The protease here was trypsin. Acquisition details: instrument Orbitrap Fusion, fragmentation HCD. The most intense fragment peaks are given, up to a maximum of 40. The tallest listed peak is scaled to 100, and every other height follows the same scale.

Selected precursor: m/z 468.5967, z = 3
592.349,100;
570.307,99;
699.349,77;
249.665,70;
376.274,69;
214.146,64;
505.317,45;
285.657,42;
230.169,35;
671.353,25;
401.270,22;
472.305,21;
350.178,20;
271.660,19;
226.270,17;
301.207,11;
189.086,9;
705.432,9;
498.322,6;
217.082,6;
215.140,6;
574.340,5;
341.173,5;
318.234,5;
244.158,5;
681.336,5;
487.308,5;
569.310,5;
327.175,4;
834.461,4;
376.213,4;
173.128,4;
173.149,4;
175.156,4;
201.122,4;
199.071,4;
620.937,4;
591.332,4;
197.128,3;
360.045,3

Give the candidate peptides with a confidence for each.
[TMT6plex]-EGPGEITDK[TMT6plex] (almost certain)

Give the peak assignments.
- internal TD-CO, 189.086
- internal IT-H2O, 197.128
- internal TD-H2O, 199.071
- internal IT, 215.140
- internal TD, 217.082
- tag ion, 230.169
- y1, 376.274
- b4, 570.307
- y3-H2O, 574.340
- y3, 592.349
- a5, 671.353
- b5-H2O, 681.336
- b5, 699.349
- y4, 705.432

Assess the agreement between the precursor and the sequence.
Calc. m/z 468.5976, error -1.9 ppm.

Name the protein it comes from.
Ankyrin-3 (ANK3, Q12955), residues 3736 to 3744.